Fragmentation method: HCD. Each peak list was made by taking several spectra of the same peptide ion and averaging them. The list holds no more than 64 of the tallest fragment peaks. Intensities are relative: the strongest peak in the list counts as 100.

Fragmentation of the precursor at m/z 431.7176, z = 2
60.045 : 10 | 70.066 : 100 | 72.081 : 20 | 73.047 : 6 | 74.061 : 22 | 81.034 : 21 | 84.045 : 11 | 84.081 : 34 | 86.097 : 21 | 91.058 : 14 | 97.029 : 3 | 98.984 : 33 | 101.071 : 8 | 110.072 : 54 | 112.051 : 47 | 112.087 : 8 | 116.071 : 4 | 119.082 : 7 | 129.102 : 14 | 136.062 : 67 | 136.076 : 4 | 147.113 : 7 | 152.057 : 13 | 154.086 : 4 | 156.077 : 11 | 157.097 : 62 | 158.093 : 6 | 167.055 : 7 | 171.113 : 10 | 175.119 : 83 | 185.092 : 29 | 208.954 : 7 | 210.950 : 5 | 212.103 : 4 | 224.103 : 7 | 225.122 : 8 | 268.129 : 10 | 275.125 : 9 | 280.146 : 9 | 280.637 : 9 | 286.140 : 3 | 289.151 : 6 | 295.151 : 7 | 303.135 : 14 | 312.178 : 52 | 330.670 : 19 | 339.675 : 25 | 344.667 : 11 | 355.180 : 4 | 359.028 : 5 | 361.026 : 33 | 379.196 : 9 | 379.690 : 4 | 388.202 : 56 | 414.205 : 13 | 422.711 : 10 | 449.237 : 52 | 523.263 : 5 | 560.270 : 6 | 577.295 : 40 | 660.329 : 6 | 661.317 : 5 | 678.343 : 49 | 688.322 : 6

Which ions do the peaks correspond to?
y1 175.119, y2 312.178, y3 449.237, y4 577.295, y4++ 289.151, y5 678.343, y5++ 339.675, y6++ 388.202, b2 185.092, b3 286.140, b6 688.322, y1-NH3 158.093, y2-NH3 295.151, y4-NH3 560.270, y4-NH3++ 280.637, y5-H2O 660.329, y5-NH3 661.317, y5-H2O++ 330.670, y6-H2O++ 379.196, y6-NH3++ 379.690, b3-H2O 268.129, a1 60.045, a2 157.097, precursor-H2O++ 422.711, int(HH) 275.125, immonium P 70.066, immonium T 74.061, immonium Q-NH3 84.045, immonium Q 101.071, immonium H 110.072, immonium R-NH3 112.087

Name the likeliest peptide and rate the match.
1) SPTQHHR (confidence 0.99)

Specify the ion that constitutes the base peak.
m/z 70.066 = immonium P; the immonium ion of proline.

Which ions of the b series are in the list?
b2, b3 and b6.

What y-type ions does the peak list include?
y1, y2, y3, y4, y5 and y6.